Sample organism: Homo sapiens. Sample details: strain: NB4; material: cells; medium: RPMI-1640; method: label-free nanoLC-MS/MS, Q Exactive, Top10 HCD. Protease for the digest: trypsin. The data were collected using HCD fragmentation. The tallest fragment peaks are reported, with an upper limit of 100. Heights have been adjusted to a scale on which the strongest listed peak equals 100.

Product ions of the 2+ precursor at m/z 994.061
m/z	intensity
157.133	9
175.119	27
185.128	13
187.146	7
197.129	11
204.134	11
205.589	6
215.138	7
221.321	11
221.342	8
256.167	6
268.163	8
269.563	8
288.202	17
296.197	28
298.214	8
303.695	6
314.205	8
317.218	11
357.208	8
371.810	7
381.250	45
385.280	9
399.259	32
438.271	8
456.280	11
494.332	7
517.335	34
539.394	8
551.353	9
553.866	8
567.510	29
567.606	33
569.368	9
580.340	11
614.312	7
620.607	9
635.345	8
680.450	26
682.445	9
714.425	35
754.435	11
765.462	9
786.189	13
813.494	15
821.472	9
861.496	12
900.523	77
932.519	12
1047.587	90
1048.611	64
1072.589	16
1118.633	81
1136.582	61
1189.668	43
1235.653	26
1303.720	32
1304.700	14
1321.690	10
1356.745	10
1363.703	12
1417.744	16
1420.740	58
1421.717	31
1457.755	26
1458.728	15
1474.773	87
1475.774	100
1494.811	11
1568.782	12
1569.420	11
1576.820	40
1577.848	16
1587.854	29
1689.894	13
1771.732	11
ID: ALITLGNNAAFSVNQAIIR as its M+1 isotope
Confidence: high
Elemental formula: C88H148N26O26 | Monoisotopic mass: 1985.1058 Da | From protein: Armadillo repeat-containing protein 10 (ARMC10, Q8N2F6) | Location: 117-135 | Neutral mass: 1986.107 Da (M+1 peak) | Stretches of unproven order: A1-L2, N14-I17
Interpreted peaks: 1475.77 -> y14 13C, 1047.59 -> y9, 1474.77 -> y14, 1118.63 -> y10, 900.52 -> y8, 381.25 -> b4-18, 1189.67 -> y11, 714.43 -> y6, 399.26 -> b4, 1303.72 -> y12, 1587.85 -> y15, 175.12 -> y1, 1457.76 -> y14-17, 288.20 -> y2, 1417.74 -> y13, 813.49 -> y7, 185.13 -> b2, 197.13 -> IT-18 internal, 569.37 -> b6, 551.35 -> b6-18, 157.13 -> a2, 298.21 -> b3, 494.33 -> b5-18, 215.14 -> IT internal, 187.15 -> IT-28 internal